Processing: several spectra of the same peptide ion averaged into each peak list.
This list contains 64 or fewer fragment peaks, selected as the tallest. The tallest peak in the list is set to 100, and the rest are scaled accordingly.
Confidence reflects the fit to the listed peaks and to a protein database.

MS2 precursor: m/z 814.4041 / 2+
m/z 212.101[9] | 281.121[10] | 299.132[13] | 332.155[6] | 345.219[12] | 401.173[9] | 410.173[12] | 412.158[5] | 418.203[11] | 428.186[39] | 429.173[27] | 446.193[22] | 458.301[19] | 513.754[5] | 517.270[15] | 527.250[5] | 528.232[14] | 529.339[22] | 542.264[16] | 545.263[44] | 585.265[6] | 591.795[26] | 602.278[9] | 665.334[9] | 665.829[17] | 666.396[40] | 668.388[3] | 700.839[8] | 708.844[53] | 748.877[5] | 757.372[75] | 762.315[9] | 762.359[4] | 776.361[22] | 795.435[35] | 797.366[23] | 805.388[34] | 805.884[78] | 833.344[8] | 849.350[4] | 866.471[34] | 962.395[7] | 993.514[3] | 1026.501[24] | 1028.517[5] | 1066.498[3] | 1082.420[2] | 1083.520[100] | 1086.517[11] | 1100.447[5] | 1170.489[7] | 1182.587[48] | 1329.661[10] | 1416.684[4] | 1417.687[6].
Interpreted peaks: 1083.520 = y10, 805.884 = prec-NH3 2+, 757.372 = y14 2+, 708.844 = y13 2+, 1182.587 = y11, 545.263 = b5, 666.396 = y6, 428.186 = b4-H2O, 795.435 = y7, 805.388 = prec-H2O 2+, 866.471 = y8, 429.173 = b4-NH3, 591.795 = y11 2+, 1026.501 = y9, 446.193 = b4, 529.339 = y5, 458.301 = y4, 542.264 = y10 2+, 517.270 = a5, 528.232 = b5-NH3, 299.132 = b3, 345.219 = y3, 418.203 = a4, 1329.661 = y12, 281.121 = b3-H2O, 762.315 = b7, 212.101 = b2, 665.334 = y12 2+, 602.278 = b6, 833.344 = b8, 1170.489 = b11, 962.395 = b9, 585.265 = b6-NH3, 1417.687 = y13 isotope, 332.155 = int(PSF), 527.250 = b5-H2O, 513.754 = y9 2+, 1416.684 = y13, 1066.498 = y10-NH3, 1082.420 = b10-NH3
Proposed peptide: NPSFVGC[Carbamidomethyl]AEHALGIR [0.99]
Molecular formula: C70H110N22O21S
Calculated mass: 1626.7937 Da
Bond coverage: 12 of 14

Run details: Biological source: Zea mays. The fragments were produced by CID.